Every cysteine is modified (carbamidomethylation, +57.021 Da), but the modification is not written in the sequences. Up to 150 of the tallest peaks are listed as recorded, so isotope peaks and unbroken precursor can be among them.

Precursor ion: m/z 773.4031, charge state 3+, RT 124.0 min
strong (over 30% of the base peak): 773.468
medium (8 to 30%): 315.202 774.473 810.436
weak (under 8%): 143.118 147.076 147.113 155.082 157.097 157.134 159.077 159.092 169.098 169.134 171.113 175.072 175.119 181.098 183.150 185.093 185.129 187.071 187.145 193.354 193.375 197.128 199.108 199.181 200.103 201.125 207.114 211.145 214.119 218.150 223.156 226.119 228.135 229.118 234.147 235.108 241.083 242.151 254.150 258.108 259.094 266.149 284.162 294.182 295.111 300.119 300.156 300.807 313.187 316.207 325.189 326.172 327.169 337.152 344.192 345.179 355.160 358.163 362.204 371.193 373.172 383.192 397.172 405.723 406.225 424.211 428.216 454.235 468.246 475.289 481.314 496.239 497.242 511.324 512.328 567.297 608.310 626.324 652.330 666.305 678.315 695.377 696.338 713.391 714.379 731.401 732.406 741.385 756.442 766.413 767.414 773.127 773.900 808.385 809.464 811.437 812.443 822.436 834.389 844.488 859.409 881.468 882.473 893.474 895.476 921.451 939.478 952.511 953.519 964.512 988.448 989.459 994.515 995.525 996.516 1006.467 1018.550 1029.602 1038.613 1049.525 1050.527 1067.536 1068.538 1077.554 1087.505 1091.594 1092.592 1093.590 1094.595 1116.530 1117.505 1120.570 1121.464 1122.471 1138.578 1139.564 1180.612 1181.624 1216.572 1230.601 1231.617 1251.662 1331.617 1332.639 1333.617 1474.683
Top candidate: SSPTPGVEALGAALDAAPSDPVPAK (very high)
Modifications: none; Calculated mass: 2317.1802 Da; Explained intensity: 29%; Bond coverage: 13 of 24; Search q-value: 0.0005; Source protein: Long-chain fatty acid transport protein 5 (Slc27a5, Q9ES38); Precursor neutral mass: 2317.187 Da; Peptide ends: one end was not made by the enzyme; Residues whose order the peaks leave open: P3-T4, P5-L10, G11-A12, P18-D20, P21-V22
Peak identities: a2 147.08, y1 147.11, b2 175.07, int GAA 200.10, y2-NH3 201.13, y2 218.15, int ALG 242.15, int PGV 254.15, int DAA 258.11, int PVP 294.18, int PSD 300.12, int VEA 300.16, int ALGA 313.19, y3 315.20, y3 isotope 316.21, a4 345.18, b4-H2O 355.16, int EALG 371.19, b4 373.17, int SPTP 383.19, int PSDP 397.17, y8²⁺ 405.72, y8²⁺ isotope 406.23, y10-NH3²⁺ 468.25, int PSDPV 496.24, int PSDPV isotope 497.24, y5 511.32, y5 isotope 512.33, b7-H2O 608.31, y7-H2O 695.38, b9-H2O 808.39, y8 810.44, y8 isotope 811.44, y8 2nd isotope 812.44, y9 881.47, y9 isotope 882.47, b10 939.48, y10 952.51, y10 isotope 953.52, y21-H2O²⁺ 964.51, b12-H2O 1049.53, b12-H2O isotope 1050.53, b12 1067.54, b12 isotope 1068.54, b13-H2O 1120.57, b13 1138.58, y12 1180.61, y12 isotope 1181.62, b14 1251.66

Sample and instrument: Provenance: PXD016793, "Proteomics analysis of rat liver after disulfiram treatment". The origin of the sample is Rattus norvegicus. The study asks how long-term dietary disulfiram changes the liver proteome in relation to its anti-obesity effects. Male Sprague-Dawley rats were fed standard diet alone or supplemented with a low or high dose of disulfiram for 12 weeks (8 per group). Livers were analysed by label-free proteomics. Sample conditions: strain: Sprague-Dawley; material: liver; treatment: disulfiram; dose: 100 mg/kg body weight; medium: standard diet; time: 12 weeks. The protease used was trypsin. The instrument in this experiment was Q Exactive; ions were fragmented by HCD.